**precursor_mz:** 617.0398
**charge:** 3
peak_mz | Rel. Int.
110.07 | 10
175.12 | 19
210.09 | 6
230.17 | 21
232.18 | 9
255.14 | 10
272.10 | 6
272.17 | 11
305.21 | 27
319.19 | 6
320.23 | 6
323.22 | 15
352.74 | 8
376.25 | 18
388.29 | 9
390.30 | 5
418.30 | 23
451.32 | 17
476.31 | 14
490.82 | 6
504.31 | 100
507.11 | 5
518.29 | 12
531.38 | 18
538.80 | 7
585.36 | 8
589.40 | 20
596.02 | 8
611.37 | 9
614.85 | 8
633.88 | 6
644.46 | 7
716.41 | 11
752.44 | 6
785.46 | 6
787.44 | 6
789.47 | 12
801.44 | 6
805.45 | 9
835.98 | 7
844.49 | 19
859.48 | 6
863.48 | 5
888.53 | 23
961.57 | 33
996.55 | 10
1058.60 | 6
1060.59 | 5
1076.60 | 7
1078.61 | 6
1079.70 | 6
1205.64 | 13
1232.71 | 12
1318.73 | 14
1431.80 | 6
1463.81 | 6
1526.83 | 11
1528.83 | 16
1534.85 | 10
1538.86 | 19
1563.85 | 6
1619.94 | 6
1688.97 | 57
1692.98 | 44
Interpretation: [TMTpro]-LIIEN[Deamidated]QEK[TMTpro]PR, probability 99%
Modifications: a TMTpro tag on the N-terminus, deamidation on N5 and a TMTpro tag on K8
Error: +0.5 ppm
Matched intensity: 31%
Organism: Mus musculus
Measured neutral mass: 1848.098 Da
Stretches of unproven order: Q6-E7
Ion assignments: y1 at 175.12; y2-NH3 at 255.14; y2 at 272.17; whole tag at 305.21; y3 2+ at 352.74; a1 at 390.30; b1 at 418.30; b2 at 531.38; y6 2+ at 538.80; p-NH3 3+ at 611.37; b3 at 644.46; y9 2+ at 716.41; b8 2+ at 789.47; b5 at 888.53; y5 at 961.57; y6-H2O at 1058.60; y6 at 1076.60; y7 at 1205.64; y8 at 1318.73; y9 at 1431.80

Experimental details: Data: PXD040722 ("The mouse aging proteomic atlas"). This one is from Mus musculus. The sample: strain: C57BL/6J; genotype: wild type; mixed in run: ages 6, 15, 24 and 30 months. The digest was prepared with trypsin. Measured on Orbitrap Fusion Lumos.